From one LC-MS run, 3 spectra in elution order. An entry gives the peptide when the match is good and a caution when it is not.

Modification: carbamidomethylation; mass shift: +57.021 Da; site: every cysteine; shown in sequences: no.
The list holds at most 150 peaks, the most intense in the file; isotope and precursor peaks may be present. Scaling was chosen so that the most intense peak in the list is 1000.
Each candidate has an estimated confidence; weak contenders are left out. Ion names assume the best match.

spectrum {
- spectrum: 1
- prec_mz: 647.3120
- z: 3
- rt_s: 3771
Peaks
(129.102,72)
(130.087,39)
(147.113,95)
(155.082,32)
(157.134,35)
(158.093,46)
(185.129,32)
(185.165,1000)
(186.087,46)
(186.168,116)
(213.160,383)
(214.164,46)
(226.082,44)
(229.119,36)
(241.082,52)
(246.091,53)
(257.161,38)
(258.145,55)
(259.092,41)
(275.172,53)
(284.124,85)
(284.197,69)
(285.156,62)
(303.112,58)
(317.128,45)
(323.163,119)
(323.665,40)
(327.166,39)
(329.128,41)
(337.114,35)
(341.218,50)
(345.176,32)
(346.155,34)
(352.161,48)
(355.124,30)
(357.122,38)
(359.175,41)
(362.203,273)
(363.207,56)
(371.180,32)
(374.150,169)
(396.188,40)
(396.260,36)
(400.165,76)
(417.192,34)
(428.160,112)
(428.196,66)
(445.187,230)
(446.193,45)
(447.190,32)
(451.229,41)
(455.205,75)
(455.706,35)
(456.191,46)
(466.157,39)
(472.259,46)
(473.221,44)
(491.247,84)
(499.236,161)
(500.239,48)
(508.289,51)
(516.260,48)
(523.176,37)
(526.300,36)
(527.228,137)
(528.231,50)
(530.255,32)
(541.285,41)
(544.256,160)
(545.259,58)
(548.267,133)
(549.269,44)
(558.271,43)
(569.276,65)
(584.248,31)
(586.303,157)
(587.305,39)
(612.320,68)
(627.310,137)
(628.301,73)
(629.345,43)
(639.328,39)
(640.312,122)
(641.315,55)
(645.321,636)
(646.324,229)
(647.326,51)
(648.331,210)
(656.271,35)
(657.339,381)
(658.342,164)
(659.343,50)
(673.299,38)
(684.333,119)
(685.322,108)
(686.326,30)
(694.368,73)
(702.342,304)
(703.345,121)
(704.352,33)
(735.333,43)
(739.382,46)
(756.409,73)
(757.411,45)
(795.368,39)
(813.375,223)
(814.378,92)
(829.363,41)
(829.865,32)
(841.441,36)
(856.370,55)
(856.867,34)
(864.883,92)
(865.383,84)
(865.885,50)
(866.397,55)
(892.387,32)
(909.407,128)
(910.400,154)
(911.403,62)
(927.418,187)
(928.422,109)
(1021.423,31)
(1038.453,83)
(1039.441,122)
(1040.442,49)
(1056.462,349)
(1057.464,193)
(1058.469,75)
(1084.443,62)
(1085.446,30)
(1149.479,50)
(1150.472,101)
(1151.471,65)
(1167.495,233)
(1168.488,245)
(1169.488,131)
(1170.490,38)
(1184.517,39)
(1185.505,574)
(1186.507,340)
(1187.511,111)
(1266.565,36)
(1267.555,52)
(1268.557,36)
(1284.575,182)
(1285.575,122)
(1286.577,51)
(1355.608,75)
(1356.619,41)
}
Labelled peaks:
* 147.113 = y1 +K
* 275.172 = y2 +Q
* 362.203 = y3 +S
* 491.247 = y4 +E
* 548.267 = y5 +G
* 645.321 = y6 +P
* 323.163 = y6++
* 702.342 = y7 +G
* 1184.517 = y11
* 213.160 = b2 +VI
* 284.197 = b3 +A
* 341.218 = b4 +G
* 472.259 = b5 +M
* 586.303 = b6 +N
* 657.339 = b7 +A
* 756.409 = b8 +V
* 129.102 = y1-H2O
* 130.087 = y1-NH3
* 257.161 = y2-H2O
* 258.145 = y2-NH3
* 345.176 = y3-NH3
* 530.255 = y5-H2O
* 627.310 = y6-H2O
* 684.333 = y7-H2O
* 685.322 = y7-NH3
* 813.375 = y8-NH3
* 927.418 = y9-NH3
* 1056.462 = y10-NH3
* 1167.495 = y11-NH3
* 584.248 = y11-NH3++
* 1266.565 = y12-NH3
* 569.276 = b6-NH3
* 639.328 = b7-H2O
* 640.312 = b7-NH3
* 739.382 = b8-NH3
* 185.165 = a2
* 629.345 = a7
* 155.082 = internal GP
* 157.134 = internal IA-CO
* 158.093 = internal NA-CO
* 185.129 = internal IA
* 186.087 = internal NA
* 241.082 = internal E(-h2o)E
* 246.091 = internal MN
* 284.124 = internal PGE
* 285.156 = internal NAV
* 303.112 = internal GMN
* 317.128 = internal MNA
* 337.114 = internal E(-h2o)EN-H2O
* 355.124 = internal E(-h2o)EN
* 374.150 = internal AGMN
* 396.188 = internal NAVE(-h2o)
* 186.168 = a2 isotope
* 214.164 = b2 isotope
* 323.665 = y6++ isotope
* 363.207 = y3 isotope
* 549.269 = y5 isotope
* 587.305 = b6 isotope
* 641.315 = b7-NH3 isotope
* 646.324 = y6 isotope
* 647.326 = y6 2nd isotope
* 658.342 = b7 isotope
* 659.343 = b7 2nd isotope
* 686.326 = y7-NH3 isotope
* 703.345 = y7 isotope
* 704.352 = y7 2nd isotope
* 757.411 = b8 isotope
* 814.378 = y8-NH3 isotope
* 928.422 = y9-NH3 isotope
* 1057.464 = y10-NH3 isotope
* 1058.469 = y10-NH3 2nd isotope
Best match: VIAGMNAVE(-h2o)ENQGPGESQK, probability 50%; else VIAGMNAVEE(-h2o)NQGPGESQK, probability 40%
Positional isomers that this scan does not fully resolve.

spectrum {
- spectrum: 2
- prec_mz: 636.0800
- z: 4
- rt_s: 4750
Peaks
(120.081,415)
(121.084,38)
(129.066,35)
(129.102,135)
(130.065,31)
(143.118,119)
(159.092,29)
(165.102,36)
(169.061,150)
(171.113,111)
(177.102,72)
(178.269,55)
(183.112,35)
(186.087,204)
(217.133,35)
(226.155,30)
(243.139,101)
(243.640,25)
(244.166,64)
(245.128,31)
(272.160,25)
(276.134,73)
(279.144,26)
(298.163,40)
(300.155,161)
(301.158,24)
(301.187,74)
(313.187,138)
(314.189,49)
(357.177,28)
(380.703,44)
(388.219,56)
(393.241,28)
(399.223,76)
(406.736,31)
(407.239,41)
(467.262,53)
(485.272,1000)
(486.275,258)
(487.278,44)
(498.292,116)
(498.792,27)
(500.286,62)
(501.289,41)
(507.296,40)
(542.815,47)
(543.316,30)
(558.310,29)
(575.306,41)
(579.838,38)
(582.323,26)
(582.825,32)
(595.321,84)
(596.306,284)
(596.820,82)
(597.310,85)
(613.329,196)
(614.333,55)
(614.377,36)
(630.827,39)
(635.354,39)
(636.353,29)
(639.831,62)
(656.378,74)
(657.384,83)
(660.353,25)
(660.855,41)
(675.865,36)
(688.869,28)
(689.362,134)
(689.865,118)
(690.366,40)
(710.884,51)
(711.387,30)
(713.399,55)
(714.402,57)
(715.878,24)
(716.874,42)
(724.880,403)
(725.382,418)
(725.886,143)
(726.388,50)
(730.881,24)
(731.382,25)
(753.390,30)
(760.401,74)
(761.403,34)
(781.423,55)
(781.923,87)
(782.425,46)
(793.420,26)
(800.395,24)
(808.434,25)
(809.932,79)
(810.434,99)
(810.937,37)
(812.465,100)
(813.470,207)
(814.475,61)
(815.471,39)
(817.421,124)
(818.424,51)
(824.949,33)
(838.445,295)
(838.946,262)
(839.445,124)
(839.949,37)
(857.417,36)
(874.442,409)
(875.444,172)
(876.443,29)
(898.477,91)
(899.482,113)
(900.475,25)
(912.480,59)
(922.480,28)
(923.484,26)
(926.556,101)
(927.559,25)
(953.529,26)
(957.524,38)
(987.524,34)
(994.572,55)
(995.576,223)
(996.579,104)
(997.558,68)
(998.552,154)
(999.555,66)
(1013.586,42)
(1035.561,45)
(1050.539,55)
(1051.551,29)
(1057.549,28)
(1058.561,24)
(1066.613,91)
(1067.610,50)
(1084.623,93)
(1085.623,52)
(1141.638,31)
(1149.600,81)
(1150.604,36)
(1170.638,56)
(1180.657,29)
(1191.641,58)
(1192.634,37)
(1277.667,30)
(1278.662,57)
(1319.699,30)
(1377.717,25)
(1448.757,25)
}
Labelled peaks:
* 244.166 = y2 +PK
* 301.187 = y3 +G
* 388.219 = y4 +S
* 485.272 = y5 +P
* 243.139 = y5++
* 613.329 = y6 +Q
* 760.401 = y7 +F
* 380.703 = y7++
* 817.421 = y8 +G
* 874.442 = y9 +G
* 987.524 = y10 +L
* 171.113 = b2 +AV
* 300.155 = b3 +E
* 399.223 = b4 +V
* 129.102 = y1-H2O
* 226.155 = y2-H2O
* 467.262 = y5-H2O
* 595.321 = y6-H2O
* 596.306 = y6-NH3
* 298.163 = y6-H2O++
* 800.395 = y8-NH3
* 857.417 = y9-NH3
* 793.420 = b7-H2O
* 143.118 = a2
* 272.160 = a3
* 357.177 = internal EVQ
* 120.081 = imm(F)
* 159.092 = imm(W)
* 121.084 = imm(F) isotope
* 243.640 = y5++ isotope
* 301.158 = b3 isotope
* 486.275 = y5 isotope
* 487.278 = y5 2nd isotope
* 597.310 = y6-NH3 isotope
* 614.333 = y6 isotope
* 761.403 = y7 isotope
* 818.424 = y8 isotope
* 875.444 = y9 isotope
* 876.443 = y9 2nd isotope
Best match: AVEVQNK(ac)PM(ox)IEWALGGFQPSGPK, probability 75%; else AVEVQNK(ac)PMIEW(ox)ALGGFQPSGPK, probability 15%
Positional isomers that this scan does not fully resolve.

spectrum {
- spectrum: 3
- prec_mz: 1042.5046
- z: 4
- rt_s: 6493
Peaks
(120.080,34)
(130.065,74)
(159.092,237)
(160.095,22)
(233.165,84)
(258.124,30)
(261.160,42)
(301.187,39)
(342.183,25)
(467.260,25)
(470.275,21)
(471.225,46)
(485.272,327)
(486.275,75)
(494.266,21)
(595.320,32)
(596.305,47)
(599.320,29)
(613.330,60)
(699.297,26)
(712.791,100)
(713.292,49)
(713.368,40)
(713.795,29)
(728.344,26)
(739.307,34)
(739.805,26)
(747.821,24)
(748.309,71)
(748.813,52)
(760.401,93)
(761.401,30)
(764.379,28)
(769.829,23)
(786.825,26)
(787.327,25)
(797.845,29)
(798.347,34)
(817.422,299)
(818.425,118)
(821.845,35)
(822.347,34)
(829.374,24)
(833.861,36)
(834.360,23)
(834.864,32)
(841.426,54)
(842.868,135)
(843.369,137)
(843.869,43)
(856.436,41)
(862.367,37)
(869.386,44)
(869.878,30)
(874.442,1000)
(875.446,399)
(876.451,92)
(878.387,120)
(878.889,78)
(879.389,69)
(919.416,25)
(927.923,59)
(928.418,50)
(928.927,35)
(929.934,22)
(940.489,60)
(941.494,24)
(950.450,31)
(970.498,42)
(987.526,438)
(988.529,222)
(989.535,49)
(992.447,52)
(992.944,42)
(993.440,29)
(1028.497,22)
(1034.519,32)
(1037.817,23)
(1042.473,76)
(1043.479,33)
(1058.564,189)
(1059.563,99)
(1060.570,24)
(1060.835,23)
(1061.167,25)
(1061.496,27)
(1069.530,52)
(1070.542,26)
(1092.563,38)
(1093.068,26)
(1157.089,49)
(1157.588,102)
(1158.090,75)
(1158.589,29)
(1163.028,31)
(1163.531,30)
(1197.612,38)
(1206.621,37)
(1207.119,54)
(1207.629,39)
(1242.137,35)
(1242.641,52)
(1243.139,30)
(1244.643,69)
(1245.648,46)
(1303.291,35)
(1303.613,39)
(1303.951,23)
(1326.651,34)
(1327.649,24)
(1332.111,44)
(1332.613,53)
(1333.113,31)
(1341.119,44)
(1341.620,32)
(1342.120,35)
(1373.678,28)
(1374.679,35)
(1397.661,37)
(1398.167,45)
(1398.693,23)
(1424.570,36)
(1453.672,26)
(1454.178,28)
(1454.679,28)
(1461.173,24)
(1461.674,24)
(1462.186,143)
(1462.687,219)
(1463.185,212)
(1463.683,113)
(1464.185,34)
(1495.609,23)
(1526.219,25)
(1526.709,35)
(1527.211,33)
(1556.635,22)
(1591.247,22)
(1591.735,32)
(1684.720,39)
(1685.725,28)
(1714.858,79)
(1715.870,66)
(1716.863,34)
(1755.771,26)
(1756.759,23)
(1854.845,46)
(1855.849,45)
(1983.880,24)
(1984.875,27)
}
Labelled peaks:
* 301.187 = y3 +GPK
* 485.272 = y5 +PS
* 613.330 = y6 +Q
* 760.401 = y7 +F
* 817.422 = y8 +G
* 874.442 = y9 +G
* 987.526 = y10 +L
* 494.266 = y10++
* 1058.564 = y11 +A
* 1244.643 = y12 +W
* 1373.678 = y13 +E
* 1714.858 = y16 +PMI
* 1092.563 = y20++
* 1157.089 = y21++ +E
* 1206.621 = y22++ +V
* 1242.137 = y23++ +A
* 261.160 = b2 +LF
* 1556.635 = b14
* 1684.720 = b15 +K
* 842.868 = b15++
* 1755.771 = b16 +A
* 878.387 = b16++
* 1854.845 = b17 +V
* 927.923 = b17++
* 1983.880 = b18 +E
* 992.447 = b18++
* 1163.028 = b21++ +VQN
* 1341.119 = b24++ +KPM
* 1397.661 = b25++ +I
* 1462.186 = b26++ +E
* 1060.835 = b28+++ +WA
* 467.260 = y5-H2O
* 595.320 = y6-H2O
* 596.305 = y6-NH3
* 856.436 = y9-H2O
* 970.498 = y10-NH3
* 1034.519 = y19-NH3++
* 1197.612 = y22-H2O++
* 833.861 = b15-H2O++
* 919.416 = b17-NH3++
* 1332.111 = b24-H2O++
* 233.165 = a2
* 258.124 = internal WA
* 342.183 = internal PMI
* 470.275 = internal VQNK
* 471.225 = internal PMIE
* 728.344 = internal PMIEWA
* 120.080 = imm(F)
* 159.092 = imm(W)
* 160.095 = imm(W) isotope
* 486.275 = y5 isotope
* 761.401 = y7 isotope
* 818.425 = y8 isotope
* 834.360 = b15-H2O++ isotope
* 834.864 = b15-H2O++ 2nd isotope
* 843.369 = b15++ isotope
* 843.869 = b15++ 2nd isotope
* 875.446 = y9 isotope
* 876.451 = y9 2nd isotope
* 878.889 = b16++ isotope
* 879.389 = b16++ 2nd isotope
* 928.418 = b17++ isotope
* 928.927 = b17++ 2nd isotope
* 988.529 = y10 isotope
* 989.535 = y10 2nd isotope
* 992.944 = b18++ isotope
* 993.440 = b18++ 2nd isotope
* 1059.563 = y11 isotope
* 1060.570 = y11 2nd isotope
* 1061.167 = b28+++ isotope
* 1061.496 = b28+++ 2nd isotope
* 1093.068 = y20++ isotope
* 1157.588 = y21++ isotope
* 1158.090 = y21++ 2nd isotope
* 1158.589 = y21++ 3rd isotope
* 1163.531 = b21++ isotope
* 1207.119 = y22++ isotope
* 1207.629 = y22++ 2nd isotope
* 1242.641 = y23++ isotope
* 1243.139 = y23++ 2nd isotope
* 1245.648 = y12 isotope
* 1332.613 = b24-H2O++ isotope
* 1333.113 = b24-H2O++ 2nd isotope
* 1341.620 = b24++ isotope
* 1342.120 = b24++ 2nd isotope
* 1374.679 = y13 isotope
* 1398.167 = b25++ isotope
* 1462.687 = b26++ isotope
* 1463.185 = b26++ 2nd isotope
* 1463.683 = b26++ 3rd isotope
* 1685.725 = b15 isotope
* 1715.870 = y16 isotope
* 1716.863 = y16 2nd isotope
* 1855.849 = b17 isotope
* 1984.875 = b18 isotope
Best match: LFPVCHDSDE(-h2o)SDTAKAVEVQNKPMIEWALGGFQPSGPK, probability 15%; else LFPVCHDSDESD(-h2o)TAKAVEVQNKPMIEWALGGFQPSGPK, probability 15%; else LFPVCHDSD(-h2o)ESDTAKAVEVQNKPMIEWALGGFQPSGPK, probability 15%; else LFPVCHDS(-h2o)DESDTAKAVEVQNKPMIEWALGGFQPSGPK, probability 15%; else other, probability 40%
Positional isomers that this scan does not fully resolve.

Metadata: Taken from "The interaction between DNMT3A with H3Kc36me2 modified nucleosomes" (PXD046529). The sample was taken from Homo sapiens. DNMT3A1(1-427):H3Kc36me2 nucleosome complex cross-linked with EDC/sulfo-NHS, high-MW SDS-PAGE bands excised, trypsin digested, StageTip desalted; EASY-Spray 50 cm C18 nanoLC, Orbitrap Fusion Lumos, DDA, HCD, high/high acquisition. Digestion protease: trypsin. Acquisition instrument: Orbitrap Fusion Lumos.